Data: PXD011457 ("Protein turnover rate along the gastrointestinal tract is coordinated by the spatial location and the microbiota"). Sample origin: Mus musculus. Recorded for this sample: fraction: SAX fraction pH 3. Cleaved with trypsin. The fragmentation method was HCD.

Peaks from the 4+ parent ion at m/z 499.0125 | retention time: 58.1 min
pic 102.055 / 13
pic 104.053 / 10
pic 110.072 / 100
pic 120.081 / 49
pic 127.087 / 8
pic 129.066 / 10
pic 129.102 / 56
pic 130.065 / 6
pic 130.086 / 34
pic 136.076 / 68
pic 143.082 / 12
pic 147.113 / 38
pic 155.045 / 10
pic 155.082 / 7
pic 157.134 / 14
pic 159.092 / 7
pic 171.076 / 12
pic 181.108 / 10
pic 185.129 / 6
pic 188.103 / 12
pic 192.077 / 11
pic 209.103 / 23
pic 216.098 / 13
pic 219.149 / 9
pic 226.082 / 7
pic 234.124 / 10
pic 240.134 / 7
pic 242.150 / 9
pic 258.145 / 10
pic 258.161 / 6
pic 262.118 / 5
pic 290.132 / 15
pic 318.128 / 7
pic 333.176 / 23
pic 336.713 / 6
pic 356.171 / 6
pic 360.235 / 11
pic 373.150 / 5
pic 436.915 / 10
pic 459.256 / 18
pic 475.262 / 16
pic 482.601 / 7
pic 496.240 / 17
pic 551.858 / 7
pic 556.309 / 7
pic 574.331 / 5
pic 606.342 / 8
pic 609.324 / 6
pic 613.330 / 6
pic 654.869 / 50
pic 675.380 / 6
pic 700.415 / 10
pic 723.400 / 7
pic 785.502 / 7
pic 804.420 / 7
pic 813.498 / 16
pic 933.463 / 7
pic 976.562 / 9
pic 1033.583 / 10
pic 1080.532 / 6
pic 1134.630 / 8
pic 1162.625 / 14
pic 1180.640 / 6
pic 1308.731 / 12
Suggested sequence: NTNFAHPAVRYLLYGEK [99%]
Mods: none
Chemical formula: C92H137N25O25
Calculated mass: 1992.0217 Da
Precursor error: -0.4 ppm
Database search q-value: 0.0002
Precursor neutral mass: 1992.021 Da
Identified fragments:
102.055 E immonium
110.072 H immonium
120.081 F immonium
129.102 y1-H2O+
130.086 y1-NH3+
136.076 Y immonium
147.113 y1+
181.108 int. AH-CO
188.103 a2+
209.103 int. AH
216.098 b2+
234.124 int. NF-CO
258.145 y2-H2O+
262.118 int. NF
333.176 y3+
356.171 int. FAH
436.915 y11+++
482.601 y12+++
496.240 y4+
606.342 y10++
609.324 y5+
654.869 y11++
700.415 int. PAVRYL
723.400 y12++
1308.731 y11+